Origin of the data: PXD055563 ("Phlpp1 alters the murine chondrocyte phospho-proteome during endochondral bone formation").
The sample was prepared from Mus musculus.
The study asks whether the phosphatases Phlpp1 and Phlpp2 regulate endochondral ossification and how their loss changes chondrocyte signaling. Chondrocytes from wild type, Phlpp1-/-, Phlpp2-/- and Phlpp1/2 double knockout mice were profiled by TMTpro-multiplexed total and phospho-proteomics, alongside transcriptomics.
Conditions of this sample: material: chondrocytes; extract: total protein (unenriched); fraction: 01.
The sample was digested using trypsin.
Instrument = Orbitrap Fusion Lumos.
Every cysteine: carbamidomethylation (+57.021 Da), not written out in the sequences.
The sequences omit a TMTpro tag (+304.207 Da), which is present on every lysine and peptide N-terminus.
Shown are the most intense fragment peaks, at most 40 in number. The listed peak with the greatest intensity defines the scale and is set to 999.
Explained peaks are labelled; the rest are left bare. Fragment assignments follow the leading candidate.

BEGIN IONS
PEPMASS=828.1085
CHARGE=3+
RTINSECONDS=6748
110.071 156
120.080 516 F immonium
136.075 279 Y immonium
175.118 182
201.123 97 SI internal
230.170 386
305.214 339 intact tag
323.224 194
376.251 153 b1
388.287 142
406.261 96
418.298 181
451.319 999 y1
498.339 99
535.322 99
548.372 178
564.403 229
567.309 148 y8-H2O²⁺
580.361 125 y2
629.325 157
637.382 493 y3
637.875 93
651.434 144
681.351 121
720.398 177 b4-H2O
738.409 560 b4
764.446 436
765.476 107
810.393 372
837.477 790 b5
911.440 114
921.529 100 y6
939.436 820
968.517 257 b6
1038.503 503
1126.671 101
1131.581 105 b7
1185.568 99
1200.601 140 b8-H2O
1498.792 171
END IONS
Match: AFSQVMYSITEGNIGEK - very high, 99%
Molecular formula: C98[13C]14H178N22[15N]4O34S
Precursor mass error: -1.4 ppm
Share of listed intensity explained: 50%
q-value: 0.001
Organism: Mus musculus
Observed mass: 2481.304 Da
Order not shown by the fragments: F2-Q4, S8-E11, G12-I14